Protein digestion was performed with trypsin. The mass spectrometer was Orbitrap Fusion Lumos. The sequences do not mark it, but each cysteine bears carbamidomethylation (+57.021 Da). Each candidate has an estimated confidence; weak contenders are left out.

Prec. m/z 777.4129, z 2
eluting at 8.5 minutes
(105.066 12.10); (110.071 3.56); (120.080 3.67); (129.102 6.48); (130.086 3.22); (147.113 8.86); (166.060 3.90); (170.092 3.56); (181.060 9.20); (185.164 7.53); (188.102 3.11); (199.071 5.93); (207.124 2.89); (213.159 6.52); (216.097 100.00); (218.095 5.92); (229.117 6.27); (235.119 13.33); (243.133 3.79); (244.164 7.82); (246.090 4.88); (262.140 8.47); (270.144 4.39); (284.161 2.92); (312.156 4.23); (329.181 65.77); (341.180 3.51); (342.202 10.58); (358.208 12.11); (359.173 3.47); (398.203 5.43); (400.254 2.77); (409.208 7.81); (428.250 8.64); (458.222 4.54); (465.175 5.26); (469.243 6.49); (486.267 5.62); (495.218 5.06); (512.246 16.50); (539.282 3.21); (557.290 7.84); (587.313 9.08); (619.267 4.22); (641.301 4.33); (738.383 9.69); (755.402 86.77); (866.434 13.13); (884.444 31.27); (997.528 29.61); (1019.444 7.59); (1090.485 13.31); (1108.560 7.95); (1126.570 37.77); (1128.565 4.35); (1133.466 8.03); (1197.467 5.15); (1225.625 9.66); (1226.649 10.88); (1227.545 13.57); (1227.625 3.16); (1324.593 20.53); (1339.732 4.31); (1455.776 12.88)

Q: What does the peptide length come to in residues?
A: It contains 14 residues.

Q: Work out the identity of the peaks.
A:
147.113,y1 +K
244.164,y2 +P
358.208,y3 +N
486.267,y4 +Q
587.313,y5 +T
755.402,y7 +PA
884.444,y8 +E
997.528,y9 +I
1126.570,y10 +E
216.097,b2 +SQ
329.181,b3 +L
428.250,b4 +V
557.290,b5 +E
129.102,y1-H2O
130.086,y1-NH3
341.180,y3-NH3
469.243,y4-NH3
738.383,y7-NH3
866.434,y8-H2O
1108.560,y10-H2O
199.071,b2-NH3
312.156,b3-NH3
539.282,b5-H2O
188.102,a2
400.254,a4
185.164,internal LV-CO
213.159,internal LV
229.117,internal VE
243.133,internal EI
270.144,internal PAT
342.202,internal LVE
398.203,internal PATQ
512.246,internal PATQN

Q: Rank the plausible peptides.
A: SQLVEIEPATQNPK
P(correct): 0.99

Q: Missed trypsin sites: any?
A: No, none.

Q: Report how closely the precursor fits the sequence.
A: The calculated m/z is 777.4121, so the error is +1.0 ppm.

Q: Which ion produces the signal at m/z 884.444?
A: The peak at m/z 884.444 is the ion y8, which here means the last 8 residues (EPATQNPK), charge 1+.

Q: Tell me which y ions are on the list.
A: y1, y2, y3, y4, y5, y7, y8, y9 and y10.